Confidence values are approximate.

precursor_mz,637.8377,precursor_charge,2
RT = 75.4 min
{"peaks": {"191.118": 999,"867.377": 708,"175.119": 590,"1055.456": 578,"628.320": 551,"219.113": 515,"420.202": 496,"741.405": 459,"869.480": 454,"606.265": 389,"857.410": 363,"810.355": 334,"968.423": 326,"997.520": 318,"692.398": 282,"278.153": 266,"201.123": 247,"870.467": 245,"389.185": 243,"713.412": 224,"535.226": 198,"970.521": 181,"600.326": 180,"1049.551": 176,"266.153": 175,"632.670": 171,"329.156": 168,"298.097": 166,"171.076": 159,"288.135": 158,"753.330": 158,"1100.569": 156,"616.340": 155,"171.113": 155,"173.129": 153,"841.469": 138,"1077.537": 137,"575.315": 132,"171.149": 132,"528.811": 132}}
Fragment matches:
278.153 → y2
329.156 → b3
389.185 → y3-NH3
600.326 → y9-H2O++
628.320 → b5
713.412 → a6
741.405 → b6
997.520 → b8
Peptide: GRDWIIQQMK
Match confidence: 99%
PTMs: none
Chemical formula: C56H91N17O15S
Calculated mass: 1273.6601 Da
Precursor error: +0.6 ppm
Backbone bonds with an ion: 4 of 9
From protein: NADH-quinone oxidoreductase subunit F (nuoF, Q5LPS2)
Residues: 39-48
Measured neutral mass: 1273.661 Da
Order not shown by the fragments: G1-D3, W4-I5, M9-K10
Likely interfering peptide: AFSTGGFADMNR, 2+, precursor 637.28. Ions: y1 175.119, b2 219.113, y3 420.202, y4 535.226, y5 606.265, y6 753.330, y7 810.355, y8 867.377, y9 968.423, y10 1055.456

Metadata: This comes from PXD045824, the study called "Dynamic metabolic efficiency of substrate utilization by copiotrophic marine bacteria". Organisms in this study: Alteromonas macleodii and Ruegeria pomeroyi DSS-3. The sample: strain: DSS-3; material: cells; medium: glucose + acetate. Cleaved with trypsin. MS used: Orbitrap Fusion.